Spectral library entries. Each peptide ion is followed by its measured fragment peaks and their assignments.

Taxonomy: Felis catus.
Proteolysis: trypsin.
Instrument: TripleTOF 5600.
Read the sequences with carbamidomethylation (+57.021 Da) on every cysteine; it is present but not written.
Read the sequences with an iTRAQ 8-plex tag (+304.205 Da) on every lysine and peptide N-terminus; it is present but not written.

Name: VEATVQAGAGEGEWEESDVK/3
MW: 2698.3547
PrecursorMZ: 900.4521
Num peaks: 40
130.065 11
143.109 11
159.092 61 Imm-W
187.071 33 internal GE
201.183 28
203.184 18
205.189 15
219.193 23
221.192 14
223.200 14
244.092 14 internal GEG
299.104 15
305.211 22 whole tag
316.130 22 internal EW
404.280 69 b1
451.315 100 y1
533.323 59 b2
550.381 57 y2
604.356 53 b3
665.413 23 y3
687.393 60 b4-H2O
705.402 77 b4
752.444 34 y4
786.461 43
786.465 21 b5-H2O
804.471 78 b5
881.481 37 y5
932.497 20
932.523 54 b6
932.555 22
1003.572 30 b7
1010.524 28 y6
1010.561 11
1060.565 15
1060.586 13
1060.600 23 b8
1131.606 16
1131.632 14 b9
1196.583 21
1196.613 15 y7
Estimated probability: 99%